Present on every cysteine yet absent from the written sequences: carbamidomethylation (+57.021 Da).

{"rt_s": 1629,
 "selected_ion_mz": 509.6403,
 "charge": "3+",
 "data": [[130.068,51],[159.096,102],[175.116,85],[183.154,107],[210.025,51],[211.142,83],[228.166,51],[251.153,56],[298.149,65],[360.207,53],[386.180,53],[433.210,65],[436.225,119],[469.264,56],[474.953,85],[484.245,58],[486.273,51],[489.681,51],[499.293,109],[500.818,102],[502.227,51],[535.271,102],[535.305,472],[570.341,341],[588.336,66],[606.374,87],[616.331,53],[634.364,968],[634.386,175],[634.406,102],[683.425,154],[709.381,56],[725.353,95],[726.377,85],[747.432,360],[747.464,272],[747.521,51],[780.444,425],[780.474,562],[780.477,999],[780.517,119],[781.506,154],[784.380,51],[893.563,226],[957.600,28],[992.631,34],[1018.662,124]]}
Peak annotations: {"y1": 175.116, "y4": 499.293, "y5": 570.341, "y6": 683.425, "y7": 780.474, "y8": 893.563, "y9": 992.631, "b2": 251.153, "b4": 436.225, "b5": 535.305, "b6": 634.364, "b7": 747.464, "b9": 957.600, "a6": 606.374}
Proposed peptides: {"HIGQVVIPLAQVPR": "99%"}
Modified residues: none; Elemental formula: C70H119N21O17; Precursor mass error: -6.7 ppm; Matched intensity: 46%; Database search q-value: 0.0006; Stretches of unproven order: H1-I2, G3-Q4, Q11-P13

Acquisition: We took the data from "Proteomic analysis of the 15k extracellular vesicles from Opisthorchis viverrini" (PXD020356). The specimen is from Opisthorchis viverrini. 15k EVs trypsin-shaved for surface peptides; sonicated to release cargo; pellet solubilised in Triton X-100/SDS for membrane proteins; SDS-PAGE in-gel digestion; Zip-Tip desalting; nanoLC C18 3-40% acetonitrile gradient; TripleTOF 6600 positive-mode IDA. enzyme=trypsin. The data come from TripleTOF 6600.